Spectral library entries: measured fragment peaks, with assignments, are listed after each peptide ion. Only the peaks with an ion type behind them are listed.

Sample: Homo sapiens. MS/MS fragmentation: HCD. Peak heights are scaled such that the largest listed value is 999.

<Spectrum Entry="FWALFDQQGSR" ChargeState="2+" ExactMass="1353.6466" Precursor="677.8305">
<m_z>120.081 157.133 159.091 175.119 185.128 258.125 306.160 319.174 334.154 371.206 405.191 447.230 518.277 558.266 575.289 690.315 837.383 950.467 1003.497 1004.481 1005.492 1021.505</m_z>
<RelativeIntensity>471 17 141 74 19 70 433 76 501 21 343 60 18 39 293 282 660 502 17 18 19 999</RelativeIntensity>
<ann>"immonium F" "int AL-CO" "immonium W" "y1" "int AL" "int WA" "a2" "y3" "b2" "int WAL" "b3" "y4" "b4" "y5-NH3" "y5" "y6" "y7" "y8" "y9-H2O" "y9-NH3" "y9-NH3 isotope" "y9"</ann>
</Spectrum>
Probability correct: 99%

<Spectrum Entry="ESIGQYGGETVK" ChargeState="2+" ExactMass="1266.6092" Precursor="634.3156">
<m_z>129.103 130.087 136.076 147.114 169.061 171.113 173.129 186.088 187.073 199.073 201.125 217.083 246.183 299.173 312.157 347.231 369.178 386.206 407.160 497.239 515.288 533.299 590.318 735.364 753.381 864.420 881.445 921.441 938.462 1051.543</m_z>
<RelativeIntensity>125 109 103 144 90 95 135 160 51 233 38 119 113 186 298 256 249 77 100 41 39 195 835 99 999 157 42 112 683 42</RelativeIntensity>
<ann>"y1-H2O" "y1-NH3" "immonium Y" "y1" "int GE-H2O" "int IG" "int SI-CO" "int GQ" "int GE" "b2-H2O" "int SI" "b2" "y2" "int IGQ" "b3-H2O" "y3" "b4-H2O" "int SIGQ" "int YGGE" "b5-H2O" "y5-H2O" "y5" "y6" "y7-H2O" "y7" "y8-NH3" "y8" "y9-NH3" "y9" "y10"</ann>
</Spectrum>
Probability correct: 99%

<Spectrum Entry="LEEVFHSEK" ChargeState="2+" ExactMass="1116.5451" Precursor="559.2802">
<m_z>110.071 120.081 129.102 130.086 147.113 201.123 215.139 229.119 243.135 285.135 363.188 372.174 482.239 493.730 500.248 647.309 746.381 875.420 1004.479</m_z>
<RelativeIntensity>519 149 241 210 244 131 999 91 706 373 195 163 112 230 443 699 512 972 227</RelativeIntensity>
<ann>"immonium H" "immonium F" "y1-H2O" "y1-NH3" "y1" "int EV-CO" "a2" "int EV" "b2" "int FH" "y3" "b3" "y4-H2O" "y8-H2O^2+" "y4" "y5" "y6" "y7" "y8"</ann>
</Spectrum>
Probability correct: 99%